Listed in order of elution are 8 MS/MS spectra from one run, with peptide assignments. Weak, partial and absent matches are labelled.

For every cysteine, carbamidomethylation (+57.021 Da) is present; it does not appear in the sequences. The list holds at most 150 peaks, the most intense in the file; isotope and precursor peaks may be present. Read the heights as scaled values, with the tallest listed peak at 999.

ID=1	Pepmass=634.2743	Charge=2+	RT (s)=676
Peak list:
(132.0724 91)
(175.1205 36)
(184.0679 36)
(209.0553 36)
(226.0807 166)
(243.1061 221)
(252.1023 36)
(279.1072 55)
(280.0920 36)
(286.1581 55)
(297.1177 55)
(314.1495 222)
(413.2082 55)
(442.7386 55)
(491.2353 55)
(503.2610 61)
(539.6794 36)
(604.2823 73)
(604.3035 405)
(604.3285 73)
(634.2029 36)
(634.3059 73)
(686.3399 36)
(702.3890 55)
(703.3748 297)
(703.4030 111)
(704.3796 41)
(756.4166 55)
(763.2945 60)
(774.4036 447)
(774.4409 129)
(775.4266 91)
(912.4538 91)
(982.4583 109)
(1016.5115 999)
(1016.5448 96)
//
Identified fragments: no assignments
Ranking: no confident match

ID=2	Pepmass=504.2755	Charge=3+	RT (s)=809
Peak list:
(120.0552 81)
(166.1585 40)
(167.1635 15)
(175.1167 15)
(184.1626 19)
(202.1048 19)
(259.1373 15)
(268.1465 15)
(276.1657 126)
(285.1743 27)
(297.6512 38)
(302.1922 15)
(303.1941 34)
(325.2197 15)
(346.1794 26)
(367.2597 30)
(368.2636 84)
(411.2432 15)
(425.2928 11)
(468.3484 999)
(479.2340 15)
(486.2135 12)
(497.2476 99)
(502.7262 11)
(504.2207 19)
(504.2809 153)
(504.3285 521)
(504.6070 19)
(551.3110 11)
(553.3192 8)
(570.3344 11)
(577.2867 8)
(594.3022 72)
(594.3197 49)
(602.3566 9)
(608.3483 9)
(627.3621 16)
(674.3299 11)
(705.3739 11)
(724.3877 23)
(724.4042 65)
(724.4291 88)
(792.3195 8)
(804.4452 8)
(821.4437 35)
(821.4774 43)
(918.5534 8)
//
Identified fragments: 175.12 is y1; 504.28 is precursor^3; 504.61 is precursor^3 iso1; 553.32 is y10-NH3^2
Ranking:
1) M[Oxidation]QLEGGLPQPLRR - 60%
2) RTGGLLLNHCITR - 15%
More than one sequence is compatible with the scan.

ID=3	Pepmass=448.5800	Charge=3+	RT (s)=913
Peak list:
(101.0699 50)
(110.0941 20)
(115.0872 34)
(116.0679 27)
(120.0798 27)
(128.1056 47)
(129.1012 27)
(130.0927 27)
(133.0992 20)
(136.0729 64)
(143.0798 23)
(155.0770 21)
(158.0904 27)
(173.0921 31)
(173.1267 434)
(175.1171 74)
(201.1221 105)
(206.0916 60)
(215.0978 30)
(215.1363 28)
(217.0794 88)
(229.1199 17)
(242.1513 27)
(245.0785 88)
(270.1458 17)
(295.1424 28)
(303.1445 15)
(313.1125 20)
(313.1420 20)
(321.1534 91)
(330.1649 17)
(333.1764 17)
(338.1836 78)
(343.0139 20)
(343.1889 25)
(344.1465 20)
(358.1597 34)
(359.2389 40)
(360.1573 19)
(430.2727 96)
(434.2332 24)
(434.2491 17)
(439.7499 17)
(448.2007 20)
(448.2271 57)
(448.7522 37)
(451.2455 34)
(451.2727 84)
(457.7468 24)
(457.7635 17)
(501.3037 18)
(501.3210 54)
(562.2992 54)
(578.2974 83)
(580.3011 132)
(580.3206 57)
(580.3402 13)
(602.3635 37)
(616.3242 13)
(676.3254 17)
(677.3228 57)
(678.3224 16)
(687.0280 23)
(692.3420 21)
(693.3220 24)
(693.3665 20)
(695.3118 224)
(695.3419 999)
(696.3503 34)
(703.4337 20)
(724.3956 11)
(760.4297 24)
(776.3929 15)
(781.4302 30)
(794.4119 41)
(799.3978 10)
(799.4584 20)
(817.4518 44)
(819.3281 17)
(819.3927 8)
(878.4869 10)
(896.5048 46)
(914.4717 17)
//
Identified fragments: 115.09 is a2; 143.08 is b2; 158.09 is y1-NH3; 175.12 is y1; 242.15 is b3; 343.19 is b4; 359.24 is y3; 430.27 is y4; 457.76 is y10^2; 501.32 is y5; 602.36 is y6; 703.43 is y7; 760.43 is y8; 799.46 is y9-H2O; 817.45 is y9; 896.50 is y10-H2O; 914.47 is b11
Ranking:
1) AAVTSPGGTTAAALR - 90%
Theoretical neutral mass: 1342.7205 Da; Bond coverage: 12 of 14

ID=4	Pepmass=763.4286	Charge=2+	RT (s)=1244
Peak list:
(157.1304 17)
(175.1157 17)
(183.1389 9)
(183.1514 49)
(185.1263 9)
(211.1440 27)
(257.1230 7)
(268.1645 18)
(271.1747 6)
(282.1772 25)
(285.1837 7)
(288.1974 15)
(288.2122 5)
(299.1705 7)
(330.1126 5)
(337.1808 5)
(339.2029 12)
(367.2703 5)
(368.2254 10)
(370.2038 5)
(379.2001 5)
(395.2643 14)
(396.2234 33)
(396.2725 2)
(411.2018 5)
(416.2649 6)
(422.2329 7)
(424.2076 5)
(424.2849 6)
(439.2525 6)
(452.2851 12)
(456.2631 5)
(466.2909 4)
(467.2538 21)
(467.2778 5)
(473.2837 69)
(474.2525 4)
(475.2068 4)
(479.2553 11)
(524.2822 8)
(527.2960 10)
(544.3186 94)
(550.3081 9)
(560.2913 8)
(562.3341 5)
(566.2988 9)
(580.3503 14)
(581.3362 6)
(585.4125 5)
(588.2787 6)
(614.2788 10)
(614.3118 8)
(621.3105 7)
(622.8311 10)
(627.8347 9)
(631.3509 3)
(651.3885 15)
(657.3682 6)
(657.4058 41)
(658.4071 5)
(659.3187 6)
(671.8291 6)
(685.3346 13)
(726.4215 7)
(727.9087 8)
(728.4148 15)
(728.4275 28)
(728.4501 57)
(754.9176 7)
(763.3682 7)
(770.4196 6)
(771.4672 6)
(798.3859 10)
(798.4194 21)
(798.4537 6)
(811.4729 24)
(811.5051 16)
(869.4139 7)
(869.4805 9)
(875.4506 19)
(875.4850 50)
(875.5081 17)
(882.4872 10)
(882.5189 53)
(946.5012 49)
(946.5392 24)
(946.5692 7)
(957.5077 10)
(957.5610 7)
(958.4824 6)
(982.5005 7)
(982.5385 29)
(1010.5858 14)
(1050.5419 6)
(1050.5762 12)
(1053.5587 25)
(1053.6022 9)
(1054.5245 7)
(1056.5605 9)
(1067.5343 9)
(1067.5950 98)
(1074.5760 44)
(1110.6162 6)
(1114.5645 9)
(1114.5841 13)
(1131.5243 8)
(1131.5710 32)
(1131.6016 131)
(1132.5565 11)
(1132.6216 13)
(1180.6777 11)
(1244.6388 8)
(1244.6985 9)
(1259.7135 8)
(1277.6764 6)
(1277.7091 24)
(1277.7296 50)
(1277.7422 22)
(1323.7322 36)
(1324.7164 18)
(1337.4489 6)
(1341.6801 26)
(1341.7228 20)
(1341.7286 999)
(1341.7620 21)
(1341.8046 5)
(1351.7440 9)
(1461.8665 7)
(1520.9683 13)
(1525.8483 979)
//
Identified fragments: no assignments
Ranking: unassigned

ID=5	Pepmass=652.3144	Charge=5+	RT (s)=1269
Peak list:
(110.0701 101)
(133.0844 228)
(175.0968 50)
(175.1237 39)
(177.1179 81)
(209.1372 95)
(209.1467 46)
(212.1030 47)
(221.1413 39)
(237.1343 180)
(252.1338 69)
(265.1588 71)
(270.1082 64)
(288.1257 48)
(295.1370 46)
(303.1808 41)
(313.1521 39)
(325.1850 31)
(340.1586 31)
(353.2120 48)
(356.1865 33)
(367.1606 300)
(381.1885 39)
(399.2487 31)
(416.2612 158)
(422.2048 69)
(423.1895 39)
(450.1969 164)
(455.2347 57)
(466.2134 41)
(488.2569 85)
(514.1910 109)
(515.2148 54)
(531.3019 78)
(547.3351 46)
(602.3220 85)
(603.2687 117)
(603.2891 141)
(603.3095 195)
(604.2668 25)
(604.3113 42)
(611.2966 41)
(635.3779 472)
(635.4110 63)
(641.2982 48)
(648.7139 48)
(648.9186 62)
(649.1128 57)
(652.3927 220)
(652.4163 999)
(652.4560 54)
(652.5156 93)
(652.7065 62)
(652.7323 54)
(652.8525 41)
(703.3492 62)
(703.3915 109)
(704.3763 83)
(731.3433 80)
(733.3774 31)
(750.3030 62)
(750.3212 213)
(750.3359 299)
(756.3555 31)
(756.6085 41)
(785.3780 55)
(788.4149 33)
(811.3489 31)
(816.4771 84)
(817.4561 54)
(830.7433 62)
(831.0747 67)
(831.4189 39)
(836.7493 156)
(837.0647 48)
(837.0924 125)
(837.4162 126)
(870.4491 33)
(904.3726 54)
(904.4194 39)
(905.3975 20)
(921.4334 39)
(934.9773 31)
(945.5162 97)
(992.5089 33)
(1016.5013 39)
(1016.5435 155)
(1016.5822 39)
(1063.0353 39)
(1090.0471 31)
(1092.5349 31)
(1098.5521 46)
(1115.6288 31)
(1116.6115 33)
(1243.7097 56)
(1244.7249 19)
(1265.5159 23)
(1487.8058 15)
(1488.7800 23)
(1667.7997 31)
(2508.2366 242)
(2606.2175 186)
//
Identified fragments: 110.07 is imm. H; 175.12 is y1; 209.14 is a2; 212.10 is internal PGG; 237.13 is b2; 252.13 is internal PPG; 270.11 is internal PGD; 288.13 is internal TAD; 303.18 is y2; 313.15 is internal PGGT; 367.16 is internal PPGD; 381.19 is internal AAHT; 399.25 is y3-NH3; 416.26 is y3; 455.23 is internal PGGTAA; 488.26 is b5; 531.30 is y4; 602.32 is y5; 603.29 is b6; 648.71 is precursor-H2O^5; 648.92 is precursor-NH3^5; 649.11 is precursor-NH3^5 iso1; 703.39 is y6; 731.34 is b16^2; 750.32 is b7; 785.38 is y23^3; 816.48 is y7; 836.75 is y25^3; 837.09 is y25^3 iso1; 837.42 is y25^3 iso2; 904.42 is b9; 945.52 is y8; 1016.54 is y9; 1063.04 is y20^2; 1090.05 is y21-NH3^2; 1098.55 is y21^2; 1115.63 is y10; 1243.71 is y11; 1244.72 is y11 iso1; 1487.81 is y13; 2508.24 is y25
Ranking:
1) HVPPGDM[Oxidation]PGGTAAADAAHTEDKVAELTADLQR - 99%
Theoretical neutral mass: 3256.5419 Da; Bond coverage: 20 of 31

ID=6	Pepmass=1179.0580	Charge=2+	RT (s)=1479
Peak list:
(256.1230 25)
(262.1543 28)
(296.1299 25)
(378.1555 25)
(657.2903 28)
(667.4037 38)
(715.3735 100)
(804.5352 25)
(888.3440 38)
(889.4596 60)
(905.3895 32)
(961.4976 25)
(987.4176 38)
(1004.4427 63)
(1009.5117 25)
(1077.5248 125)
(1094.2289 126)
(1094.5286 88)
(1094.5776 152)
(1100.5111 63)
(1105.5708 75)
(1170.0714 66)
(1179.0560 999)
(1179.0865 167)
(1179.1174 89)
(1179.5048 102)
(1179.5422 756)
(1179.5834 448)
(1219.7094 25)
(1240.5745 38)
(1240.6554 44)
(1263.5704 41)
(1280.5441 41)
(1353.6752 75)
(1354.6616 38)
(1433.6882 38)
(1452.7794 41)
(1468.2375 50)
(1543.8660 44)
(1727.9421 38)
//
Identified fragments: 262.15 is y2; 715.37 is y7; 888.34 is b7-NH3; 889.46 is y9; 905.39 is b7; 987.42 is b8-NH3; 1004.44 is b8; 1077.52 is y11; 1100.51 is b9-NH3; 1170.07 is precursor-H2O^2; 1179.06 is precursor^2; 1240.57 is y12; 1263.57 is b10-NH3; 1280.54 is b10; 1353.68 is y13; 1354.66 is y13 iso1; 1452.78 is y14
Ranking:
1) QVNFDDWVLYSTSSPVAADSR - 90%
Theoretical neutral mass: 2356.0972 Da; Bond coverage: 7 of 20

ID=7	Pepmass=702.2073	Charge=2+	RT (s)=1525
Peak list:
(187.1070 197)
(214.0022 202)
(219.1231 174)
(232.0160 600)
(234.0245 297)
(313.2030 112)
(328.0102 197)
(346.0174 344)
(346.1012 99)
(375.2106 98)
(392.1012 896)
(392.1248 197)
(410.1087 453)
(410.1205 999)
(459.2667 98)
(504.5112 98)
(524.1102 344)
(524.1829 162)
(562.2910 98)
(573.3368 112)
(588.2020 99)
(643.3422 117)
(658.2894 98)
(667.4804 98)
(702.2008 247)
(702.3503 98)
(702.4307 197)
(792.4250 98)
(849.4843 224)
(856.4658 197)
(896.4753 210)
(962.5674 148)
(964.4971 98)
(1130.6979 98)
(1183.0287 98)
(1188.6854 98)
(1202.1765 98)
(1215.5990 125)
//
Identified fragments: no assignments
Ranking: no confident match

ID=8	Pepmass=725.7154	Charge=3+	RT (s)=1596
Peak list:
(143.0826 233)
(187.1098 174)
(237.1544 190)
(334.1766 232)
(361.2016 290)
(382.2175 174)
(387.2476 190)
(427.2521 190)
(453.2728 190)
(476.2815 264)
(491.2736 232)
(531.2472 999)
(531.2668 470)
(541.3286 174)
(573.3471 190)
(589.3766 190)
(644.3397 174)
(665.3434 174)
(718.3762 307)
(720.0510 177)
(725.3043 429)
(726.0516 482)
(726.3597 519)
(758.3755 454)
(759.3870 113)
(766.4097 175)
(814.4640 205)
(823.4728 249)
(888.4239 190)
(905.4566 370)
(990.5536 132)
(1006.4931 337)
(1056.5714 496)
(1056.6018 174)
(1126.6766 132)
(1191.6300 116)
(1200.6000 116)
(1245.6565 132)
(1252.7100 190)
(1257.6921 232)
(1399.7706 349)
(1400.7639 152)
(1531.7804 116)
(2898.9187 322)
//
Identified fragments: 143.08 is internal AA; 334.18 is b3; 531.25 is y5; 644.34 is y6; 718.38 is b7; 720.05 is precursor-NH3^3; 758.38 is y7; 759.39 is y7 iso1; 888.42 is y8-NH3; 905.46 is y8; 1006.49 is y9; 1056.57 is b11; 1252.71 is b13-H2O; 1399.77 is b14-H2O; 1400.76 is b14-H2O iso1; 1531.78 is b15
Ranking:
1) LGYGLVDPVAALTFNIPSGDR - 90%
Theoretical neutral mass: 2174.1372 Da; Bond coverage: 8 of 20

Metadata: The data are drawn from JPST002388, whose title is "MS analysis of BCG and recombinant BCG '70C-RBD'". The sample: organism: Mycobacterium bovis BCG; medium: Sauton medium; extract: SDS-PAGE gel band, in-gel trypsin digest. Digestion: trypsin. MS/MS acquired on TripleTOF 5600.